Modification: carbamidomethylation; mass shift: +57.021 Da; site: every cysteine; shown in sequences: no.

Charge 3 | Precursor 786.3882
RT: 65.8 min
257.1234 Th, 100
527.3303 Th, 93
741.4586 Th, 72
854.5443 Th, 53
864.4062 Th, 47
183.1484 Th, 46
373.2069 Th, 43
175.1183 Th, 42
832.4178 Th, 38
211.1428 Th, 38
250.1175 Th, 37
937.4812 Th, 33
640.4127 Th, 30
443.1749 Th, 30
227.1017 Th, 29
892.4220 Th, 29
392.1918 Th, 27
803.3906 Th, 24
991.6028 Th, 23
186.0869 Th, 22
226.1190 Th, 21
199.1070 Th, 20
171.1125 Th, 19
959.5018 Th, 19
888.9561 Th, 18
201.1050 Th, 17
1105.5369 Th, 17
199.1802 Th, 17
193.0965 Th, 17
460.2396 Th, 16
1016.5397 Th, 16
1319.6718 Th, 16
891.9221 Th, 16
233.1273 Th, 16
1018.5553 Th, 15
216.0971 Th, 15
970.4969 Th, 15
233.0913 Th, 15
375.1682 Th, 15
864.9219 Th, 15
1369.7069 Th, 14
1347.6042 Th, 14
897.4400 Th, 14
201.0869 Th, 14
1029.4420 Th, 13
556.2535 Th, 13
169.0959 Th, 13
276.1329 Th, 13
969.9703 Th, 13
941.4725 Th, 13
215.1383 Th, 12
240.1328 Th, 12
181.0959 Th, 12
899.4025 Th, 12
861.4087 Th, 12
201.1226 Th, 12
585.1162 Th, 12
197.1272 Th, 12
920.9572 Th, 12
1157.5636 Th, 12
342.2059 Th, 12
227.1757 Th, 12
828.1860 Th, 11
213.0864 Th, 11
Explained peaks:
175.1183 → y1 +R
527.3303 → y5
640.4127 → y6 +L
741.4586 → y7 +T
854.5443 → y8 +L
991.6028 → y9 +H
920.9572 → y16²⁺
257.1234 → b3 +AAN
888.9561 → y16-CH4SO²⁺
240.1328 → internal PAA
375.1682 → internal NYP
Interpretation: AANYPLTEDDM[Oxidation]EHLTLPAALR
Estimated confidence: 90%
PTMs: oxidation on M11
Elemental formula: C102H161N27O35S
Mass error: +2.5 ppm
Share of listed intensity explained: 32%
Bond coverage: 8 of 20
Observed mass: 2356.143 Da

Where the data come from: Peptides were generated by digestion with trypsin. Fragmentation was carried out by HCD, with Q Exactive as the instrument.